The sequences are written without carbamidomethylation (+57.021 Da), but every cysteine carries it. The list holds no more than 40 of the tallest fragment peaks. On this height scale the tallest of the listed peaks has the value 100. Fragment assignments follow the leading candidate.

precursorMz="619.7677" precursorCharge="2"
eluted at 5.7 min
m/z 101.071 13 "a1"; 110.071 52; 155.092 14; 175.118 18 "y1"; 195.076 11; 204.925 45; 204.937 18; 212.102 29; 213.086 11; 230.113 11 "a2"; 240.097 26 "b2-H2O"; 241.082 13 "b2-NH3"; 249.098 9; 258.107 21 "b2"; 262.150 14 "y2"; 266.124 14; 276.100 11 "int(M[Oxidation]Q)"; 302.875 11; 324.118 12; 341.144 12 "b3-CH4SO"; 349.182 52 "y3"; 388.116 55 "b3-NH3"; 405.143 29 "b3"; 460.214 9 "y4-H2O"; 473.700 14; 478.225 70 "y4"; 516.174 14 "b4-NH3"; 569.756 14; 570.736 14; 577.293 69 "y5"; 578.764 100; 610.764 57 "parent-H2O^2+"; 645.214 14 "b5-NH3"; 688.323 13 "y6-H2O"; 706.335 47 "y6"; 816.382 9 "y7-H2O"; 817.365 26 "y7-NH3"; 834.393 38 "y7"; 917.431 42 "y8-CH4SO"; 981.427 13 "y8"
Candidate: QEM[Oxidation]QEVQ[Deamidated]SSR, 99%
Calculated mass: 1237.5245 Da
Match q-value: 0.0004
Protein's organism: Mus musculus
Measured neutral mass: 1237.521 Da

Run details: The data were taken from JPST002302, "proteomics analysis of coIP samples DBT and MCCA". The biological source of the sample is Mus musculus. The sample: genotype: wild type; treatment: anti-MCCA antibody pull-down. Protease for the digest: trypsin. Fragmentation by HCD; spectra measured on Q Exactive.